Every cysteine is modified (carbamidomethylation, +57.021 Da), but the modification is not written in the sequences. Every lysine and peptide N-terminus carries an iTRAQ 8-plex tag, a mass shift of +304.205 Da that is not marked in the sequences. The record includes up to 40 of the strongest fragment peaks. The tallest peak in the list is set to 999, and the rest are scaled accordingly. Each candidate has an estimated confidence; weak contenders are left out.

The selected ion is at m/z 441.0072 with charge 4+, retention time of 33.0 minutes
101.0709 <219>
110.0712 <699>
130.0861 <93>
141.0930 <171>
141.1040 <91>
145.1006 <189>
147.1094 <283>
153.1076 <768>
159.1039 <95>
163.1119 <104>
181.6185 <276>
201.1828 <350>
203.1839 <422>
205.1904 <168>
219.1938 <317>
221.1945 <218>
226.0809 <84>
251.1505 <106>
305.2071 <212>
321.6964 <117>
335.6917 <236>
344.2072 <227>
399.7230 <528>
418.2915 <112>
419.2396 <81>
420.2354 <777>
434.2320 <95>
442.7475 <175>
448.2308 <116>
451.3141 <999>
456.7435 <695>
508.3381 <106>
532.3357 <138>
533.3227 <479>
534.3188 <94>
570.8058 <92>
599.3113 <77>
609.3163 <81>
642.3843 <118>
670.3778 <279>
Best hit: DLHQNLDGLK - 99%
Intensity explained: 52%; Bond coverage: 8 of 9; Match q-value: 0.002; Neutral mass: 1760.000 Da
What each peak is: y(1) at 451.3141, b(1) at 420.2354, H immonium at 110.0712, b(5)^2 at 456.7435, b(4)^2 at 399.7230, b(2) at 533.3227, b(3) at 670.3778, b(3)^2 at 335.6917, Q immonium at 101.0709, a(3) at 642.3843, b(5)-NH3^2 at 448.2308, int(LH) at 251.1505, b(7)^2 at 570.8058, b(8)^2 at 599.3113

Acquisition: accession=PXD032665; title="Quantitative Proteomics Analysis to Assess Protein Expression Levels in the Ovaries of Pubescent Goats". The sample material stems from Capra hircus. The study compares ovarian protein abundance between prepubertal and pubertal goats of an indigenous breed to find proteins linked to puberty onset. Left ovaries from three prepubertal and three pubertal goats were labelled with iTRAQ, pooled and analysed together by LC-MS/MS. Conditions of this sample: strain: Anhui white goat; material: ovary; itraq mix: prepubertal and pubertal ovaries. Digested with trypsin. The data come from Q Exactive HF.